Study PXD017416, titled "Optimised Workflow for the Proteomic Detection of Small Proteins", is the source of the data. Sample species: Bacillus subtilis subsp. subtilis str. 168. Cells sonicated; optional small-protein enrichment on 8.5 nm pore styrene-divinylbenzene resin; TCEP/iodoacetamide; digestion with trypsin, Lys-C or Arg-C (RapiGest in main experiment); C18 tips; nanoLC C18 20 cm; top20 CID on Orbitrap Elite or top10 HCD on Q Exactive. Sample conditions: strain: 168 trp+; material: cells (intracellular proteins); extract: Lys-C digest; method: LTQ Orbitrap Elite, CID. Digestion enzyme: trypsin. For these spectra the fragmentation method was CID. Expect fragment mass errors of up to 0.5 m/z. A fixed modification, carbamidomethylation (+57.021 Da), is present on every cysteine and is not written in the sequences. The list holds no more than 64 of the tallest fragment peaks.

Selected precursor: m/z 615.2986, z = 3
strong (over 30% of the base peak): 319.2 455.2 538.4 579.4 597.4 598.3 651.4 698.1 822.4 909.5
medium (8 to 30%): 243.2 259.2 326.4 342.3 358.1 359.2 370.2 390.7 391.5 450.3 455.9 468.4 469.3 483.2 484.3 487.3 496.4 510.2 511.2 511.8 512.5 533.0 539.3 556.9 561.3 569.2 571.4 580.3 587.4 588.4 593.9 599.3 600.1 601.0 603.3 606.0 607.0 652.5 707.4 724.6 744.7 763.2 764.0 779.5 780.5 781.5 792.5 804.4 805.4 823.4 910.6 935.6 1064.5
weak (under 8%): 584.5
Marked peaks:
m/z 243.2: a_2
m/z 319.2: y_3
m/z 342.3: b_3
m/z 450.3: y_4
m/z 455.2: b_8²⁺
m/z 468.4: y_8²⁺
m/z 511.8: b_9²⁺
m/z 533.0: y_9²⁺
m/z 538.4: b_5
m/z 539.3: b_5 iso1
m/z 561.3: y_5-H2O
m/z 579.4: y_5
m/z 580.3: y_5 iso1
m/z 597.4: y_10²⁺
m/z 651.4: b_6
m/z 652.5: b_6 iso1
m/z 698.1: b_12²⁺
m/z 707.4: y_6
m/z 780.5: b_7
m/z 781.5: b_7 iso1
m/z 804.4: y_7-H2O
m/z 822.4: y_7
m/z 823.4: y_7 iso1
m/z 909.5: b_8
m/z 910.6: b_8 iso1
m/z 935.6: y_8
m/z 1064.5: y_9
Rank 1: [+26.0157]-MIAPVLEELDQEMGDK, 0.75